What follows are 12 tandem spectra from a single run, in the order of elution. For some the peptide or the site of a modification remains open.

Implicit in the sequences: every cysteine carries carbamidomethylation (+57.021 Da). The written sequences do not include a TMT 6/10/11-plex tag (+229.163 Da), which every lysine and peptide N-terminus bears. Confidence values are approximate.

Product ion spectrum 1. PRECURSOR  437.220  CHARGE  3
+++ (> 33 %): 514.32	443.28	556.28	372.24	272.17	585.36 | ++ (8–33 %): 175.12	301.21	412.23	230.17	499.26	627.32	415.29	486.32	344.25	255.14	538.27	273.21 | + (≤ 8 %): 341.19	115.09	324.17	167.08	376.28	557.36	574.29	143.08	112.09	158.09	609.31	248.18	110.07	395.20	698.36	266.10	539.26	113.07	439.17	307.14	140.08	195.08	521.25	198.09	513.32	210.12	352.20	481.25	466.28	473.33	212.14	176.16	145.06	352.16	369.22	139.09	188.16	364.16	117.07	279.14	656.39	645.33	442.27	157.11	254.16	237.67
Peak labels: y1 +R at 175.12, y2 +P at 272.17, b1 +A at 301.21, b2 +A at 372.24, b3 +A at 443.28, b4 +A at 514.32, b5 +A at 585.36, b6 +A at 656.39, y1-H2O at 157.11, y1-NH3 at 158.09, y2-H2O at 254.16, y2-NH3 at 255.14, y4-H3PO4 at 412.23, y5-H3PO4 at 499.26, y6-H3PO4 at 556.28, y7-H3PO4 at 627.32, y8-H3PO4 at 698.36, a1 at 273.21, a2 at 344.25, a3 at 415.29, a4 at 486.32, a5 at 557.36, int(AA-CO) at 115.09, int(GS-CO) at 117.07, int(AA) at 143.08, int(GS) at 145.06, R-NH3 immonium at 112.09, whole tag at 230.17
Rank 1: AAAAAAGSGT(ph)PR
How sure: fairly confident, 95%
Organism: Homo sapiens

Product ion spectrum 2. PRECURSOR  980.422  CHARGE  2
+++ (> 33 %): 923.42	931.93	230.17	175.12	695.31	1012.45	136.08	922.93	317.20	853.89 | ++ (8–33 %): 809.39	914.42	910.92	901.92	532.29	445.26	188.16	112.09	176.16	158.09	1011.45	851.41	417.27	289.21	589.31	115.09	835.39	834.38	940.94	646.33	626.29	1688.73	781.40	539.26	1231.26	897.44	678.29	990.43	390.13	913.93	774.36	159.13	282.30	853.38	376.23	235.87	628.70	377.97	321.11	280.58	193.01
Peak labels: y1 +R at 175.12, y5 at 539.26, y6 +S at 626.29, b1 +S at 317.20, b2 +Q at 445.26, b3 +S at 532.29, b4 +G at 589.31, b5 +G at 646.33, b6 +Y at 809.39, b8 +SD at 1011.45, y1-NH3 at 158.09, y7-H3PO4 at 695.31, y8-H3PO4 at 851.41, a1 at 289.21, a2 at 417.27, a6 at 781.40, R-NH3 immonium at 112.09, Y immonium at 136.08, whole tag at 230.17
Rank 1: SQSGGYSDRS(ph)SGGSYR
How sure: tentative, 50%
Next best: SQSGGYSDRSS(ph)GGSYR, tentative, 45%
Organism: Homo sapiens

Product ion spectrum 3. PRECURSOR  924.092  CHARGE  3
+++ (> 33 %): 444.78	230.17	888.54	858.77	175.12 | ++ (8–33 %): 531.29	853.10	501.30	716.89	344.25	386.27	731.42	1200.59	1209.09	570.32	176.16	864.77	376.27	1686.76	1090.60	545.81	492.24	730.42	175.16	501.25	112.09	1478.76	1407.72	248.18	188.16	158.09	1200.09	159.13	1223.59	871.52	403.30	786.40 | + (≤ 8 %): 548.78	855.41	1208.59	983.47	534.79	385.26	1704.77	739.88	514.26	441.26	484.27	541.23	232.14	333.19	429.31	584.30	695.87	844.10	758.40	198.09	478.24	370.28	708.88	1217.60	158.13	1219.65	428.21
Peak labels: y1 +R at 175.12, y2 +G at 232.14, y3 +T at 333.19, y5 +PT at 531.29, y6 +K at 888.54, y6^2 at 444.78, y8 +SD at 1090.60, y8^2 at 545.81, y9 +E at 1219.65, y11 +ST at 1407.72, y12 +A at 1478.76, y12^2 at 739.88, b1 +R at 386.27, b2 +D at 501.30, y1-NH3 at 158.09, y5-NH3 at 514.26, y6-NH3 at 871.52, b2-NH3 at 484.27, b3-H3PO4 at 570.32, b5-H3PO4 at 786.40, b7-H3PO4^2 at 541.23, R-NH3 immonium at 112.09, whole tag at 230.17
Rank 1: RDS(ph)SES(ph)QLASTESDKPTTGR
How sure: leaning, 65%
Next best: RDSS(ph)ES(ph)QLASTESDKPTTGR, doubtful, 25%; RDS(ph)S(ph)ESQLASTESDKPTTGR, doubtful, 5%
Organism: Homo sapiens

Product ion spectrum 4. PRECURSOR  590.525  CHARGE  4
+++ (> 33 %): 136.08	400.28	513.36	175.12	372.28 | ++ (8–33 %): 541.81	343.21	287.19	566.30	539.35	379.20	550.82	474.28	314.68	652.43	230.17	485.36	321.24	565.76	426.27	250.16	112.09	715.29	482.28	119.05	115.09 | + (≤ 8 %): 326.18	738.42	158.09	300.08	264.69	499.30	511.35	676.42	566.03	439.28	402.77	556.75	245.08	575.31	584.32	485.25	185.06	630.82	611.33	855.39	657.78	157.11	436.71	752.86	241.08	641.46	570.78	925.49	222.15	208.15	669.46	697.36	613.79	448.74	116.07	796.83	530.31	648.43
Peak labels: y1 +R at 175.12, y3 +PA at 343.21, y4 +R at 499.30, y4^2 at 250.16, y5^2 +E at 314.68, y6^2 +E at 379.20, y7^2 +D at 436.71, y9^2 +EE at 565.76, b2^2 +RG at 222.15, b4 +LL at 669.46, b6^2 +YD at 474.28, y1-H2O at 157.11, y1-NH3 at 158.09, y3-NH3 at 326.18, y4-NH3 at 482.28, y5-NH3 at 611.33, y7-NH3 at 855.39, y9-H2O^2 at 556.75, y11-H3PO4^2 at 657.78, y12-H3PO4^2 at 715.29, y13-H3PO4^2 at 796.83, b2-NH3 at 426.27, b3-NH3 at 539.35, b4-NH3 at 652.43, b8-H3PO4^2 at 566.30, b9-H3PO4^2 at 630.82, b11-H3PO4^2 at 752.86, a4 at 641.46, p-H3PO4^4 at 566.03, int(DE) at 245.08, R-NH3 immonium at 112.09, Y immonium at 136.08, whole tag at 230.17
Rank 1: RGLLYDS(ph)DEEDEERPAR
How sure: confident, 98%
Organism: Homo sapiens

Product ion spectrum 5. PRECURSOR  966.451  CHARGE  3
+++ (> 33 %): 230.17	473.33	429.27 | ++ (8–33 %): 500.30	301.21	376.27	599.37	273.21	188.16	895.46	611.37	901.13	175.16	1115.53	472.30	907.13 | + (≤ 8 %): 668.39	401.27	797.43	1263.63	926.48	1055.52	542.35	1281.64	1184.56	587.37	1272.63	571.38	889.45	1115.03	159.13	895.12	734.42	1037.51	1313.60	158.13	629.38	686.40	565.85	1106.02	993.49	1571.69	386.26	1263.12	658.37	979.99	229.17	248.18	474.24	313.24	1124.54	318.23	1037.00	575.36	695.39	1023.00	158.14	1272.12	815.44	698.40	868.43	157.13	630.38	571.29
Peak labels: y1 +K at 376.27, y2 +P at 473.33, b1 +A at 301.21, b2 +Q at 429.27, b3 +A at 500.30, b4 +V at 599.37, y3-H3PO4 at 542.35, y4-H3PO4 at 629.38, y7-H3PO4^2 at 565.85, y8-H3PO4^2 at 630.38, b5-H3PO4 at 668.39, b6-H3PO4 at 797.43, b7-H3PO4 at 926.48, b8-H3PO4 at 1055.52, b9-H3PO4 at 1184.56, b10-H3PO4 at 1313.60, b12-H3PO4 at 1571.69, b14-H3PO4^2 at 993.49, b15-H3PO4^2 at 1037.00, a1 at 273.21, a2 at 401.27, a3 at 472.30, a4 at 571.38, whole tag at 230.17, b15-H3PO4^2 13C at 1037.51
Rank 1: AQAVS(ph)EEEEEEEGKSSS(ph)PK
How sure: fairly confident, 95%
Organism: Homo sapiens

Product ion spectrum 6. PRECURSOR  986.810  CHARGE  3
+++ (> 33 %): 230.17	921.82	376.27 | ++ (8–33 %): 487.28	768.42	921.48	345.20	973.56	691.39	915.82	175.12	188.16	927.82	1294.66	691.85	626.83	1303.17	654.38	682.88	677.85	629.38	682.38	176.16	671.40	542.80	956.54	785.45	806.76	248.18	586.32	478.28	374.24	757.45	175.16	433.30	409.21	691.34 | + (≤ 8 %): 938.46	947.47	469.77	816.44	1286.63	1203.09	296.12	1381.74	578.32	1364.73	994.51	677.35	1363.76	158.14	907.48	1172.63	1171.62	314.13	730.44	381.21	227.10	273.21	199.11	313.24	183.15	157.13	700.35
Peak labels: y1 +K at 376.27, y4^2 +SQR at 374.24, y6 +PE at 973.56, y6^2 at 487.28, y9^2 +LS(ph)E at 691.85, b1 +D at 345.20, b4 +GLR at 671.40, b5 +N at 785.45, y4-NH3 at 730.44, y6-NH3 at 956.54, y6-H2O^2 at 478.28, y7-H2O^2 at 542.80, y8-H3PO4 at 1171.62, y8-H3PO4^2 at 586.32, b4-NH3 at 654.38, b5-NH3 at 768.42, b7-NH3 at 994.51, b10-H3PO4^2 at 626.83, a5 at 757.45, int(PES-H2O) at 296.12, int(PES) at 314.13, whole tag at 230.17, y8-H3PO4 13C at 1172.63
Rank 1: DGLRNPETAS(ph)EPLS(ph)EPESQRK
How sure: leaning, 75%
Next best: DGLRNPET(ph)ASEPLS(ph)EPESQRK, doubtful, 25%
Organism: Homo sapiens

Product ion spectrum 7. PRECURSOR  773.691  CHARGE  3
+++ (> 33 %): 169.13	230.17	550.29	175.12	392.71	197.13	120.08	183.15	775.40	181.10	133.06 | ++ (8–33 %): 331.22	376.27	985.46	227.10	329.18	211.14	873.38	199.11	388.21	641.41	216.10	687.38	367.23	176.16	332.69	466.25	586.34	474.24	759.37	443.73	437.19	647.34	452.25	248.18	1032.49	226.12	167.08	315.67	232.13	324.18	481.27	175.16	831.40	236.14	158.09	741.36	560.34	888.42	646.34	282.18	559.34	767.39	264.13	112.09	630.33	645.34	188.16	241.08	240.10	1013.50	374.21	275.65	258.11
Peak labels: y1 +R at 175.12, y3 +AQ at 374.21, y6 +EQQ at 759.37, y7 +E at 888.42, y8 +P at 985.46, b2 +ED at 474.24, b3 +R at 630.33, b3^2 at 315.67, y1-NH3 at 158.09, y6-H2O at 741.36, b5-H3PO4^2 at 392.71, b6-H3PO4^2 at 466.25, a1 at 331.22, R-NH3 immonium at 112.09, F immonium at 120.08, whole tag at 230.17
Rank 1: EDRAT(ph)FAFSPEEQQAQR
How sure: confident, 99%
Organism: Homo sapiens

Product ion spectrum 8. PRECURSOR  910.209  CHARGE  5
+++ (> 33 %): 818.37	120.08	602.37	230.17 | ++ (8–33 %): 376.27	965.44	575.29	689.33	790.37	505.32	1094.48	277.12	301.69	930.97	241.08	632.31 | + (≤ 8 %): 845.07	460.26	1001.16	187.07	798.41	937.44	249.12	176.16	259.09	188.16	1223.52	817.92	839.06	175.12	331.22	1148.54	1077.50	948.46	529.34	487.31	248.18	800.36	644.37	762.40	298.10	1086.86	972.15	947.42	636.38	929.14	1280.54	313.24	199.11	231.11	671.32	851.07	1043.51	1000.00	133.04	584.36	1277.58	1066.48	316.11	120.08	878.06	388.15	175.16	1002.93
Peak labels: y1 +K at 376.27, y2 +E at 505.32, y3 +P at 602.37, y3^2 at 301.69, y4 +C at 762.40, y6 +EG at 948.46, y7 +E at 1077.50, y8 +A at 1148.54, y9 +E at 1277.58, y10^2 +K at 817.92, y12^2 +PE at 930.97, b1 +T at 331.22, b2 +E at 460.26, b3 +D at 575.29, b4 +G at 632.31, b5 +G at 689.33, b6 +E at 818.37, b7 +F at 965.44, b8 +E at 1094.48, b9 +E at 1223.52, b10 +G at 1280.54, y2-H2O at 487.31, y3-H2O at 584.36, b5-H2O at 671.32, b6-H2O at 800.36, b7-H2O at 947.42, a6 at 790.37, a7 at 937.44, a8 at 1066.48, int(GE) at 187.07, int(EE-H2O) at 241.08, int(EF-CO) at 249.12, int(EE) at 259.09, int(EF) at 277.12, int(EEG-H2O) at 298.10, int(EEG) at 316.11, F immonium at 120.08, C(cam) immonium at 133.04, whole tag at 230.17
Rank 1: TEDGGEFEEGAS(ph)ENNAKESS(ph)PEKEAEEGCPEK
How sure: tentative, 50%
Next best: TEDGGEFEEGASENNAKES(ph)S(ph)PEKEAEEGCPEK, tentative, 40%; TEDGGEFEEGAS(ph)ENNAKES(ph)SPEKEAEEGCPEK, doubtful, 10%
Organism: Homo sapiens

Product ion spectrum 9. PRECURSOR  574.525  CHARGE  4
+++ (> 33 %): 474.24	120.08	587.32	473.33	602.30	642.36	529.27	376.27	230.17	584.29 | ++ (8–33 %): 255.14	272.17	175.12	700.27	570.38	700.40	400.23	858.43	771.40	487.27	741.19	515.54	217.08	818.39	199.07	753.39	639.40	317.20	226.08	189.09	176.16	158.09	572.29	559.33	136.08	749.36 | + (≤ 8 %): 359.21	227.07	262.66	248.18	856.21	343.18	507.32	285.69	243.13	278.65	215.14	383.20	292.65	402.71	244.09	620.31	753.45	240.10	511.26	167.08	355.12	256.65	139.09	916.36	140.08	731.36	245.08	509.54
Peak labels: y1 +K at 376.27, y2 +P at 473.33, y3 +P at 570.38, y3^2 at 285.69, b1 +E at 359.21, b2 +D at 474.24, b3 +I at 587.32, b4 +L at 700.40, y4-H3PO4 at 639.40, y5-H3PO4 at 753.45, a3 at 559.33, whole tag at 230.17
Rank 1: EDILENEDEQNS(ph)PPK
How sure: confident, 99%
Organism: Homo sapiens

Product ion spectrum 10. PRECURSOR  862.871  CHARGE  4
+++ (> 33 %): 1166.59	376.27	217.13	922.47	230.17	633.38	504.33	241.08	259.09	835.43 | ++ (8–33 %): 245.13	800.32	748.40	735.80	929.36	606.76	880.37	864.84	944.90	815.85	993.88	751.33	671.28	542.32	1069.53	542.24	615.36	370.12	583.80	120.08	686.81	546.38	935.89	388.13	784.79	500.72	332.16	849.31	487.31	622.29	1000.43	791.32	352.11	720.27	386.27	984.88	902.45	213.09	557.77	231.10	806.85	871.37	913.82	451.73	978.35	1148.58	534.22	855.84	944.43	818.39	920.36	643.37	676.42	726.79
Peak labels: y1 +K at 376.27, y2 +Q at 504.33, y3 +E at 633.38, y4 +D at 748.40, y5 +S at 835.43, y6 +S at 922.47, y7 +F at 1069.53, y8 +P at 1166.59, y8^2 at 583.80, b1 +R at 386.27, b7 at 1000.43, b7^2 at 500.72, b10^2 +T(ph)EE at 720.27, b11^2 +E at 784.79, b12^2 +E at 849.31, b13^2 +E at 913.82, b14^2 +E at 978.35, y2-NH3 at 487.31, y3-H2O at 615.36, y8-H2O at 1148.58, b3-H3PO4 at 542.32, b3-H2O at 622.29, b4-H3PO4 at 643.37, b7-H3PO4 at 902.45, b7-H3PO4^2 at 451.73, b8-H3PO4^2 at 542.24, b9-H3PO4^2 at 606.76, b10-H3PO4^2 at 671.28, b11-H3PO4^2 at 735.80, b12-H3PO4^2 at 800.32, b13-H3PO4^2 at 864.84, b14-H3PO4^2 at 929.36, b15-H3PO4^2 at 993.88, int(PF-CO) at 217.13, int(EE-CO) at 231.10, int(EE-H2O) at 241.08, int(PF) at 245.13, int(EE) at 259.09, int(PFS) at 332.16, int(EEE-H2O) at 370.12, int(EEE) at 388.13, int(PFSSD) at 534.22, F immonium at 120.08, whole tag at 230.17
Rank 1: RSS(ph)TSGDT(ph)EEEEEEEVVPFSSDEQK
How sure: tentative, 40%
Next best: RS(ph)STSGDT(ph)EEEEEEEVVPFSSDEQK, doubtful, 30%; RSSTS(ph)GDT(ph)EEEEEEEVVPFSSDEQK, doubtful, 20%; RSST(ph)SGDT(ph)EEEEEEEVVPFSSDEQK, doubtful, 10%
Organism: Homo sapiens

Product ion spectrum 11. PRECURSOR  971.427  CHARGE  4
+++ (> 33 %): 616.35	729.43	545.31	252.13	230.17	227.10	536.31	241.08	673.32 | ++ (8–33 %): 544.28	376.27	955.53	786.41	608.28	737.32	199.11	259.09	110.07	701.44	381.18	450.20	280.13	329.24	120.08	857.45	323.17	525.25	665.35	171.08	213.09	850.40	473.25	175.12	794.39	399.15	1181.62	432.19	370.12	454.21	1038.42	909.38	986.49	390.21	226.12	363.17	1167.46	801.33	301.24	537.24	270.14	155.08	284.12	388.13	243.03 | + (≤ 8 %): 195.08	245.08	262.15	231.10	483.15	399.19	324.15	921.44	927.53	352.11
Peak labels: y1 +R at 175.12, y2 +S at 262.15, y3 +Q at 390.21, y4 +M(ox) at 537.24, y5 +A at 608.28, y6 +E at 737.32, y7 +L at 850.40, y8 +A at 921.44, b1 +V at 329.24, b3 +TD at 545.31, b4 +A at 616.35, b5 +L at 729.43, b7 +PE at 955.53, b9 +PE at 1181.62, y4-CH4SO at 473.25, y5-CH4SO at 544.28, y6-CH4SO at 673.32, y7-CH4SO at 786.41, y8-CH4SO at 857.45, y9-CH4SO at 986.49, a1 at 301.24, a5 at 701.44, a7 at 927.53, int(PGA) at 226.12, int(PPG) at 252.13, int(PPGA) at 323.17, int(PEP) at 324.15, int(EEE-H2O) at 370.12, int(EPPG) at 381.18, int(EEE) at 388.13, int(PPGAM) at 454.21, int(PPGAMA) at 525.25, whole tag at 230.17
Rank 1: VTDALPEPEPPGAMAAS(ph)EDEEEEEEALEAM(ox)QSR
How sure: fairly confident, 90%
Organism: Homo sapiens

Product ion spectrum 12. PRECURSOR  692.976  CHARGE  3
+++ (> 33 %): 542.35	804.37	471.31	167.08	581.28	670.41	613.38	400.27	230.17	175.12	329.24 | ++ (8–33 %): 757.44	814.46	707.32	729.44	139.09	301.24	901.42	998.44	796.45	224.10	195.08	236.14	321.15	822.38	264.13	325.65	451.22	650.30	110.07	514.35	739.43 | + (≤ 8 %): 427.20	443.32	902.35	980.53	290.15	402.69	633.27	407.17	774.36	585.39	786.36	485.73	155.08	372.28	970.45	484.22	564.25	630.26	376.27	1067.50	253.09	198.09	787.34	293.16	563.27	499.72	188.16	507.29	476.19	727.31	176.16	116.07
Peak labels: y1 +R at 175.12, y2 +D at 290.15, y3 +H at 427.20, y4 +G at 484.22, y5 +P at 581.28, y8 +PGS(ph) at 902.35, b1 +V at 329.24, b2 +A at 400.27, b3 +A at 471.31, b4 +A at 542.35, b5 +A at 613.38, b6 +G at 670.41, b7 +S at 757.44, b8 +G at 814.46, y5-H2O at 563.27, y5-NH3 at 564.25, y6-H3PO4 at 650.30, y6-H3PO4^2 at 325.65, y7-H3PO4 at 707.32, y8-H3PO4 at 804.37, y8-H3PO4^2 at 402.69, y9-H3PO4 at 901.42, y9-H3PO4^2 at 451.22, b7-H2O at 739.43, b8-H2O at 796.45, b10-H3PO4 at 980.53, a1 at 301.24, a2 at 372.28, a3 at 443.32, a4 at 514.35, a5 at 585.39, a7 at 729.44, int(GP) at 155.08, int(HD) at 253.09, int(PGHD) at 407.17, H immonium at 110.07, whole tag at 230.17
Rank 1: VAAAAGSGPS(ph)PPGS(ph)PGHDR
How sure: confident, 99%
Organism: Homo sapiens

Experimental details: The sample was taken from Homo sapiens. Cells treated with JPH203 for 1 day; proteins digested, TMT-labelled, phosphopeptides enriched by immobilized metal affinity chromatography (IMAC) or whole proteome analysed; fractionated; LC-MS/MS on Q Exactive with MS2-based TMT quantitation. Sample details: strain: KKU-213; material: biliary tract cancer cells; extract: IMAC phosphopeptide enrichment. For digestion, trypsin was used. Mass spectrometer used: Q Exactive.